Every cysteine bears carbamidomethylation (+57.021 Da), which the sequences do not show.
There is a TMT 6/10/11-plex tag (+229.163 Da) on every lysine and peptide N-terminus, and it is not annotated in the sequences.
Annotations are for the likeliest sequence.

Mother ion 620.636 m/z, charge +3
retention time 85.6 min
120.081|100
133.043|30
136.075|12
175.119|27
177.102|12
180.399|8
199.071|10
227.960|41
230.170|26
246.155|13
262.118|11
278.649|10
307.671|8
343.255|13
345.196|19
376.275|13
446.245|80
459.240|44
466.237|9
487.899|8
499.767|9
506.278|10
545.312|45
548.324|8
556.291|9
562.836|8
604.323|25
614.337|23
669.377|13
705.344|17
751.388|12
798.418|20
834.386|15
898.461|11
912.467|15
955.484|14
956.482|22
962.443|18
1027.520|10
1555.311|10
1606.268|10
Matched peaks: 175.119 [y(1)] | 246.155 [y(2)] | 604.323 [y(5)] | 751.388 [y(6)] | 898.461 [y(7)] | 955.484 [y(8)] | 446.245 [b(2)] | 545.312 [b(3)] | 705.344 [b(4)] | 834.386 [b(5)] | 962.443 [b(7)] | 262.118 [int(FN)] | 120.081 [Imm-F] | 133.043 [Imm-C(cam)] | 230.170 [whole tag]
Potential peptides:
#1 TDVCEAGFFNMLAR (prob. 99%)
Modified residues: only the fixed ones
Calculated monoisotopic mass: 1858.8909 Da
Bond coverage: 10 of 13
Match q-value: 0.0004
Precursor neutral mass: 1858.886 Da
Order taken from the database: T1-D2, N10-L12

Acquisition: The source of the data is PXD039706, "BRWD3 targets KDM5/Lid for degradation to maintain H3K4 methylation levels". Origin (species): Drosophila melanogaster. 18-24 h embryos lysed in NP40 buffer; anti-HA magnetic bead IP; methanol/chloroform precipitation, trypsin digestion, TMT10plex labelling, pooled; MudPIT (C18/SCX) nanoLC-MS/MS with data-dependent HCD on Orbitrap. The sample: material: embryos; time: 18-24 h after egg laying; extract: anti-HA immunoprecipitation; mixed conditions: BRWD3-HA IP and Oregon-R control IP, 3 replicates each. The protease used was trypsin. The peptide ions were fragmented by HCD; the mass spectrometer was Orbitrap Fusion.